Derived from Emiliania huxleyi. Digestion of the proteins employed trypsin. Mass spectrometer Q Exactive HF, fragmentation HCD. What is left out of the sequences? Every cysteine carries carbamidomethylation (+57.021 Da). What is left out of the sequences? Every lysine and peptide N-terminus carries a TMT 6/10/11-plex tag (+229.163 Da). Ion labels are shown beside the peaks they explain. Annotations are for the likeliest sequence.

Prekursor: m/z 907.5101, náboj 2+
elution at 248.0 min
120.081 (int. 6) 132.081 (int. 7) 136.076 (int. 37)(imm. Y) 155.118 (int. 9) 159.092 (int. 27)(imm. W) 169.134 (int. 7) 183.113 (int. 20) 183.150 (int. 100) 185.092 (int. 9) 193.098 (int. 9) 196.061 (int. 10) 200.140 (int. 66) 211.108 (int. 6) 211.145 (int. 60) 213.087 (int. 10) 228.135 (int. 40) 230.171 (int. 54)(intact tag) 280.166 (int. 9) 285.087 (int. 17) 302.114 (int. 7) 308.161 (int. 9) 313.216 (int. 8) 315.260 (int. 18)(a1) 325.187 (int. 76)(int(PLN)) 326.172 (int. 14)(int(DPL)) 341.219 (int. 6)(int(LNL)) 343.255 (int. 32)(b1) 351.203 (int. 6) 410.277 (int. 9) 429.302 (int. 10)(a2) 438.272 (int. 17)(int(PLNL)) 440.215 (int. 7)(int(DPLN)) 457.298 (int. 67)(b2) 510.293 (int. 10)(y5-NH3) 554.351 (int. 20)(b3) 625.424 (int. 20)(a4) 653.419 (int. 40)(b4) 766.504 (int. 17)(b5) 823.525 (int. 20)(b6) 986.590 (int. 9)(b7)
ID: LNPVIGYWDPLNLA, moderate, 70% or LNPVLGYWDPLNLA, very weak, 25%
Measured neutral mass: 1813.006 Da